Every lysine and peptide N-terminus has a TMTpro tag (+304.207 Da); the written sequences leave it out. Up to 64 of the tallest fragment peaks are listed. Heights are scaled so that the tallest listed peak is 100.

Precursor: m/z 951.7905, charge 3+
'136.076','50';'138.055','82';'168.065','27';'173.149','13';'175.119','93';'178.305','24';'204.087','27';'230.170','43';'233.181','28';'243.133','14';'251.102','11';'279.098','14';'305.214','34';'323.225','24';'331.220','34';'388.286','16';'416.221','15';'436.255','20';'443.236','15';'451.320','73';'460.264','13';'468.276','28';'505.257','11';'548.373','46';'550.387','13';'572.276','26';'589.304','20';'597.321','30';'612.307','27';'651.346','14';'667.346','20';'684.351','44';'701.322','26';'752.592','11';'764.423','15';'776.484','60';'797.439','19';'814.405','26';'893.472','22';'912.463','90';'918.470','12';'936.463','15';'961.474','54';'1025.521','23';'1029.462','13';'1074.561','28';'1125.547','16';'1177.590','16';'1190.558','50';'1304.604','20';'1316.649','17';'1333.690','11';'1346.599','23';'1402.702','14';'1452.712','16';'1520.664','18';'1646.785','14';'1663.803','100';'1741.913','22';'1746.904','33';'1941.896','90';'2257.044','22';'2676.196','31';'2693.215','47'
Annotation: {"136.076": "immonium Y", "175.119": "y1", "243.133": "int. LE", "251.102": "int. DY-CO", "279.098": "int. DY", "305.214": "cleaved tag", "331.220": "y2", "416.221": "y6 2+", "443.236": "y3-NH3", "460.264": "y3", "468.276": "b1", "572.276": "y4-NH3", "589.304": "y4", "597.321": "b2", "667.346": "y10 2+", "684.351": "b3", "701.322": "y5-NH3", "797.439": "b4", "814.405": "y6-NH3", "912.463": "b5", "961.474": "y7-NH3", "1074.561": "y8-NH3", "1190.558": "b7", "1304.604": "b8", "1316.649": "y10-NH3", "1333.690": "y10", "1520.664": "b10", "1646.785": "y13-NH3", "1663.803": "y13", "1941.896": "y15", "2257.044": "y18"}
ID: YESLDYDNSENQLFLEEERR, 99%
Elemental formula: C117[13C]7H186N30[15N]2O45; Monoisotopic mass: 2852.3425 Da; Precursor mass error: +2.5 ppm; Share of listed intensity explained: 54%; Bonds covered: 13 of 19; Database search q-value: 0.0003; Neutral mass: 2852.350 Da; Order taken from the database: Y6-D7, S9-E10, N11-F14, L15-E16

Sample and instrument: The sample was prepared from Mus musculus. The sample: strain: C57BL/6J; genotype: wild type; mixed in run: ages 6, 15, 24 and 30 months. Enzyme used for proteolysis: trypsin. For these measurements the instrument was Orbitrap Fusion Lumos.